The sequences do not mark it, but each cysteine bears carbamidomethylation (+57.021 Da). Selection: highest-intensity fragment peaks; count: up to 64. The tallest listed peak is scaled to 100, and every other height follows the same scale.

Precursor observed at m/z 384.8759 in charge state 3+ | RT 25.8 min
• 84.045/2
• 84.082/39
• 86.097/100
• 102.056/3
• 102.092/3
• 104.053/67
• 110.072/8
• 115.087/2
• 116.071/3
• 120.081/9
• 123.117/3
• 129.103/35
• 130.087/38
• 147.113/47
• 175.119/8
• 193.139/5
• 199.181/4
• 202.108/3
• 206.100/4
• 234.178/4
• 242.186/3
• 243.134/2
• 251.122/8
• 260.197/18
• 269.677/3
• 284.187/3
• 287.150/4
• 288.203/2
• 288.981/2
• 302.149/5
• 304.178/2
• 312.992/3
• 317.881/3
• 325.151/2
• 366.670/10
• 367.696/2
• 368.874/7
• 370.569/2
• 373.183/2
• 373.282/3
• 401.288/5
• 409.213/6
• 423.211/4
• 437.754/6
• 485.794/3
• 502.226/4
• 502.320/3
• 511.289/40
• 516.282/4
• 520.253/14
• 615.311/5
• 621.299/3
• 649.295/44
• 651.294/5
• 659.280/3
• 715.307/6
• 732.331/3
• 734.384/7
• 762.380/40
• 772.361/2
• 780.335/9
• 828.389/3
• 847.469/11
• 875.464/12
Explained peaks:
* 147.113 = y1+
* 260.197 = y2+
* 373.282 = y3+
* 502.320 = y4+
* 437.754 = y7++
* 511.289 = y8++
* 651.294 = b5+
* 780.335 = b6+
* 129.103 = y1-H2O+
* 130.087 = y1-NH3+
* 242.186 = y2-H2O+
* 251.122 = a2+
* 243.134 = int. EI
* 304.178 = int. FR
* 373.183 = int. RTD
* 502.226 = int. RTDE
* 520.253 = int. FRTD
* 84.045 = immonium E-H2O
* 84.082 = immonium K-NH3
* 86.097 = immonium L/I
* 102.056 = immonium E
* 104.053 = immonium M
* 120.081 = immonium F
Proposed sequence: MFRTDEIIK (firm)
Modified residues: none | Formula: C51H85N13O15S | Calculated mass: 1151.6009 Da | Precursor mass error: +4.3 ppm | Bond coverage: 6 of 8 | Source protein: Ammonia monooxygenase, subunit A (amoA, A0A0S4KUL9) | Position in protein: 1-9 | Stretches of unproven order: R3-D5

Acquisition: In terms of species, the sample is from Candidatus Nitrospira inopinata. The proteins were cleaved with trypsin. Acquired on Q Exactive HF with HCD.